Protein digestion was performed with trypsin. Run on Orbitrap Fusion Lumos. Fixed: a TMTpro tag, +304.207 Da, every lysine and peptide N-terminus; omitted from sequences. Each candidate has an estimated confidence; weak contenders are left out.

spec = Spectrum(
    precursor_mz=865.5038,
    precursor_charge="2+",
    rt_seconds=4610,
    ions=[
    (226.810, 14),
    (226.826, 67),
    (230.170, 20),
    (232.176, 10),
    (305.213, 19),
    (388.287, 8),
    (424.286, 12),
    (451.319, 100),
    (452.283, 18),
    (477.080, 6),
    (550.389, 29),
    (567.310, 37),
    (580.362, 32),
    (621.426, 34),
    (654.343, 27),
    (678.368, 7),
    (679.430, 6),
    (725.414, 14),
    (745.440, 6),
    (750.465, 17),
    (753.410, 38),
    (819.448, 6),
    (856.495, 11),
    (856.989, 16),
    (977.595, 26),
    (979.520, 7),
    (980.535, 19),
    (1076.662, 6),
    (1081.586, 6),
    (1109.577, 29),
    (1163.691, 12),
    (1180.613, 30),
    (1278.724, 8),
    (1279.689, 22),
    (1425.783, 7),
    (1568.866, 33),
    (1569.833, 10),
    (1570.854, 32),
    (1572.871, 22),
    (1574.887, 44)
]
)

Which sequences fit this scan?
FDSVLNEAVK (prob. 0.99)

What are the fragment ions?
305.213,tag ion
424.286,a1
451.319,y1
452.283,b1
550.389,y2
567.310,b2
621.426,y3
654.343,b3
725.414,a4
750.465,y4
753.410,b4
856.495,precursor-18^2+
856.989,precursor-17^2+
977.595,y6
980.535,b6
1076.662,y7
1081.586,a7
1109.577,b7
1163.691,y8
1180.613,b8
1278.724,y9
1279.689,b9

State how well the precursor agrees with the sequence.
The computed m/z is 865.5026; the error is therefore +1.3 ppm.